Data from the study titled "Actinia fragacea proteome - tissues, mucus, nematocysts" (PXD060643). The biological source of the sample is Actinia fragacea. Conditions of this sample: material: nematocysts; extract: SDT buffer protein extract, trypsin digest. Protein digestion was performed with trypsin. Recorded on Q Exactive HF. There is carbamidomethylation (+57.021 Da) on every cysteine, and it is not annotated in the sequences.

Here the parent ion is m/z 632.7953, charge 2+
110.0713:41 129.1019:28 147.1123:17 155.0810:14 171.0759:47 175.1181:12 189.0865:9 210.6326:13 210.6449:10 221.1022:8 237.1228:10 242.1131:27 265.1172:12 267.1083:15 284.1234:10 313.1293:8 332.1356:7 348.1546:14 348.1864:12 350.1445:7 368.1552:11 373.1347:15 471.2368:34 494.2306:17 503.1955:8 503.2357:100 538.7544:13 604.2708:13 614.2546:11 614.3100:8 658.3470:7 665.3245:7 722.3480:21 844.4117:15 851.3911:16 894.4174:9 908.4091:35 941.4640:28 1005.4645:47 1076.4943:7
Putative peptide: STAPGEGGIM[Oxidation]SNK (near certain, 99%)
PTMs: oxidation on M10 | Formula: C50H85N15O21S | Theoretical neutral mass: 1263.5765 Da | Intensity explained: 71% | Termini: one end was not made by the enzyme
What each peak is: 503.2357: y10^2 | 1005.4645: y10 | 171.0759: b2-H2O | 908.4091: y9 | 471.2368: y10-CH4SO^2 | 941.4640: y10-CH4SO | 129.1019: y1-H2O | 242.1131: b3-H2O | 722.3480: y7 | 147.1123: y1 | 494.2306: y10-H2O^2 | 851.3911: y8 | 844.4117: y9-CH4SO | 155.0810: PG internal | 348.1546: IM[Oxidation]S internal | 538.7544: y11^2 | 348.1864: y3 | 284.1234: PGE internal | 189.0865: b2 | 658.3470: y7-CH4SO | 665.3245: y6 | 1076.4943: y11